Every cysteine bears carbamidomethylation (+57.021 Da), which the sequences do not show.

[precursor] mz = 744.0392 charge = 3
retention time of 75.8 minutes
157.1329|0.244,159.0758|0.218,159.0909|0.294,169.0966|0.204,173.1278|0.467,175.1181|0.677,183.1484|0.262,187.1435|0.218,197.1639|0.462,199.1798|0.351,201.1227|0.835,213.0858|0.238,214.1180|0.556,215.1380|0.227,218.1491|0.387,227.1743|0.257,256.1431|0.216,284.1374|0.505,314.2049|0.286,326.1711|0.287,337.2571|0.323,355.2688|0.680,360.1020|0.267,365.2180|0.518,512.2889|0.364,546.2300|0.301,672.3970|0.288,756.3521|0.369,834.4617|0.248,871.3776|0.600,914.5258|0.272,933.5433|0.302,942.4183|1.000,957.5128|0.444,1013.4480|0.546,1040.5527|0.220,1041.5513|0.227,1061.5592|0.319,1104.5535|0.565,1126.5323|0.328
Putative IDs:
1. KLLPWFDGM(ox)LAADEDFFAK: probable
PTMs: oxidation on M9
Molecular formula: C106H152N22O29S
Theoretical neutral mass: 2229.0816 Da
Mass error: +6.3 ppm
Matched intensity: 62%
Species: Phaeodactylum tricornutum
Observed mass: 2229.096 Da
Annotated peaks:
157.1329|0.244 "n/a",159.0758|0.218 "n/a",159.0909|0.294 "immonium W",169.0966|0.204 "n/a",173.1278|0.467 "n/a",175.1181|0.677 "n/a",183.1484|0.262 "n/a",187.1435|0.218 "n/a",197.1639|0.462 "n/a",199.1798|0.351 "int LL-CO",201.1227|0.835 "y2-NH3",213.0858|0.238 "n/a",214.1180|0.556 "n/a",215.1380|0.227 "n/a",218.1491|0.387 "y2",227.1743|0.257 "int LL",256.1431|0.216 "int PW-CO",284.1374|0.505 "int PW",314.2049|0.286 "n/a",326.1711|0.287 "n/a",337.2571|0.323 "b3-H2O",355.2688|0.680 "b3",360.1020|0.267 "int DED",365.2180|0.518 "y3",512.2889|0.364 "y4",546.2300|0.301 "int PWFD",672.3970|0.288 "n/a",756.3521|0.369 "y6",834.4617|0.248 "n/a",871.3776|0.600 "y7",914.5258|0.272 "n/a",933.5433|0.302 "n/a",942.4183|1.000 "y8",957.5128|0.444 "b8",1013.4480|0.546 "y9",1040.5527|0.220 "b9-CH4SO",1041.5513|0.227 "b9-CH4SO iso1",1061.5592|0.319 "n/a",1104.5535|0.565 "b9",1126.5323|0.328 "y10"

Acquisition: The sample derives from Phaeodactylum tricornutum. Recorded for this sample: material: cells. Digestion enzyme: trypsin. Spectra were acquired on Q Exactive Plus.